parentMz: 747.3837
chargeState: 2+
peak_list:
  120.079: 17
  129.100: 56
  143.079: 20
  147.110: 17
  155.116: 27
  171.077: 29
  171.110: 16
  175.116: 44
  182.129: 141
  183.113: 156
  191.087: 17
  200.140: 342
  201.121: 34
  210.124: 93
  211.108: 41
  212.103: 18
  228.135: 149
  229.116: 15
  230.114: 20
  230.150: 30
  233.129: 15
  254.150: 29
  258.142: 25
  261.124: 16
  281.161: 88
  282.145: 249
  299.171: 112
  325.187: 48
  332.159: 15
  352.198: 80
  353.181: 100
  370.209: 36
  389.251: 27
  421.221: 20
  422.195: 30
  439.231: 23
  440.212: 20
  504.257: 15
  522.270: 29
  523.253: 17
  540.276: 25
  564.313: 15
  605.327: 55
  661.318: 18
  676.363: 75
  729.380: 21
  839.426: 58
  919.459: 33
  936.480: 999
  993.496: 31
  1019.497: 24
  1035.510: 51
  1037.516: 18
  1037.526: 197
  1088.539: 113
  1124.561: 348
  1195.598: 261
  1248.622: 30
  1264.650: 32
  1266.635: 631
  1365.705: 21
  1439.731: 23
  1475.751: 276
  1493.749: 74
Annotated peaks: {"175.116": "y(1)", "389.251": "y(3)", "605.327": "y(5)", "676.363": "y(6)", "839.426": "y(7)", "936.480": "y(8)", "1037.526": "y(9)", "1124.561": "y(10)", "1195.598": "y(11)", "1266.635": "y(12)", "1365.705": "y(13)", "228.135": "b(2)", "299.171": "b(3)", "370.209": "b(4)", "919.459": "y(8)-NH3", "1248.622": "y(12)-H2O", "210.124": "b(2)-H2O", "211.108": "b(2)-NH3", "281.161": "b(3)-H2O", "282.145": "b(3)-NH3", "352.198": "b(4)-H2O", "353.181": "b(4)-NH3", "439.231": "b(5)-H2O", "440.212": "b(5)-NH3", "540.276": "b(6)-H2O", "200.140": "a(2)", "212.103": "int AAS-H2O", "230.114": "int AAS", "233.129": "int PY-CO", "261.124": "int PY", "332.159": "int PYA", "661.318": "int PYASEL"}
Peptide candidates:
#1 QVAASTPYASELTR 0.99
Molecular formula: C64H104N18O23
Monoisotopic mass: 1492.7522 Da
Intensity explained: 74%
Bonds covered: 11 of 13
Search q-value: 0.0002
Protein's organism: Streptomyces rimosus
Order not shown by the fragments: S10-E11, L12-T13

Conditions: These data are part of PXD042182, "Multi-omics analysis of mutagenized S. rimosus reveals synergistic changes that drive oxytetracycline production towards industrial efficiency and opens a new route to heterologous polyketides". Sample species: Streptomyces rimosus subsp. rimosus. Sample conditions: material: cells. Digested with trypsin. Note that the instrument was Q Exactive HF. Charge deconvolution was applied to those fragments whose charge was readable.